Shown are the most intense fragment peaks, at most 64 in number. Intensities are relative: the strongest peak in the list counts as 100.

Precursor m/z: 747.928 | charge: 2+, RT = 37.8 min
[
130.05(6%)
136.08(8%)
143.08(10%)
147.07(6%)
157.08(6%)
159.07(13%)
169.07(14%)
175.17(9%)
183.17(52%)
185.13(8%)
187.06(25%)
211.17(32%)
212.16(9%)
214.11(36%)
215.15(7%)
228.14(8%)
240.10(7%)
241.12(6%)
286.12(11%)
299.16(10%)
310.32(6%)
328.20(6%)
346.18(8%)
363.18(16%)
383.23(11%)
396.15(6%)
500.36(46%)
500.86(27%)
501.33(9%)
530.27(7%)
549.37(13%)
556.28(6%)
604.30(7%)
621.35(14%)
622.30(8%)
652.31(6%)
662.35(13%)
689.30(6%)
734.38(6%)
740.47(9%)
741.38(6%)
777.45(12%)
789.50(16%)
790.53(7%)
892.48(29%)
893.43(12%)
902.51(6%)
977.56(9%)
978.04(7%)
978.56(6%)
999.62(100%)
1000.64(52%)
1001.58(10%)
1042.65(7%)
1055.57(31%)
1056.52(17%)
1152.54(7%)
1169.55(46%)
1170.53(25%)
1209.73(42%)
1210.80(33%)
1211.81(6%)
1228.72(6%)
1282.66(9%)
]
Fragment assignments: 147.07 = y1+ +K | 789.50 = y7+ | 902.51 = y8+ +I | 999.62 = y9+ +P | 500.36 = y9++ | 1209.73 = y11+ +PI | 187.06 = b2+ +DA | 286.12 = b3+ +V | 383.23 = b4+ +P | 130.05 = y1-NH3+ | 556.28 = y5-NH3+ | 169.07 = b2-H2O+ | 159.07 = a2+ | 790.53 = y7+ isotope | 1000.64 = y9+ isotope | 1210.80 = y11+ isotope
Call: DAVPIPISEELAIK
Match confidence: high, 99%
Other candidates: none
Mods: none | Elemental formula: C68H115N15O22 | Matched intensity: 39% | Bonds covered: 7 of 13 | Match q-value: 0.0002 | From protein: Thrombospondin (Nmar_1325, A9A2I2) | Residues: 109-122 | Taxon: Nitrosopumilus maritimus | Observed mass: 1493.841 Da

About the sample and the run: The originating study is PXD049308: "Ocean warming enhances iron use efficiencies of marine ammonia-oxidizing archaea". Sample organism: Nitrosopumilus maritimus SCM1. Sample conditions: strain: SCM1; material: whole cells; medium: trace metal clean medium with 1 mM ammonia. The protein sample was treated with trypsin for digestion. For these measurements the instrument was Orbitrap Fusion. Fragment masses are of low resolution, good to about 0.5 m/z.